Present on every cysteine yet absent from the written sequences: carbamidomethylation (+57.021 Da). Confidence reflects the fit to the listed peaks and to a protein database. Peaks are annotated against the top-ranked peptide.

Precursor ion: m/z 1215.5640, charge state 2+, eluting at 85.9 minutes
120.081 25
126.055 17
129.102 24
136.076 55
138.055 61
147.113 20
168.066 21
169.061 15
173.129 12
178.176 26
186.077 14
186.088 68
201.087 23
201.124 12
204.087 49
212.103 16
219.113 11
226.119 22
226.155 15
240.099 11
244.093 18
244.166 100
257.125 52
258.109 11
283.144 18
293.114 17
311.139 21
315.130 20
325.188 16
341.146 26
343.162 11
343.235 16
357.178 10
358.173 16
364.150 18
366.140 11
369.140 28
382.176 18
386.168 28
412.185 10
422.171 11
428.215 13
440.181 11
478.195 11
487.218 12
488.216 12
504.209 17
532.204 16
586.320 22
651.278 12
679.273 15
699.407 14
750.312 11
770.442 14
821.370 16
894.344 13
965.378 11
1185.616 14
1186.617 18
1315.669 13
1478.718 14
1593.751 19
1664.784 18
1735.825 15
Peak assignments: 147.11 y_1, 244.17 y_2, 343.24 y_3, 586.32 y_5, 699.41 y_6, 770.44 y_7, 1185.62 y_11, 186.09 b_2, 257.13 b_3, 386.17 b_4, 129.10 y_1-H2O, 226.16 y_2-H2O, 169.06 b_2-NH3, 240.10 b_3-NH3, 369.14 b_4-NH3, 532.20 b_5-NH3, 679.27 b_6-NH3, 750.31 b_7-NH3, 358.17 a_4, 258.11 AAD internal, 315.13 NAE internal, 343.16 NEV internal, 357.18 LNE internal, 364.15 AEY internal, 382.18 YFA internal, 422.17 EYF-H2O internal, 428.22 ALNE internal, 440.18 EYF internal, 478.20 NAEY internal, 120.08 F immonium, 136.08 Y immonium, 1186.62 y_11 13C
Putative peptide: ANAEYFAADYESAEQALNEVPK, fairly high
Mass error: +4.6 ppm | Explained intensity: 55% | Peptide ends: one end was not made by the enzyme

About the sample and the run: Peptides were generated by digestion with trypsin. Run on Orbitrap Fusion Lumos, fragmented with HCD.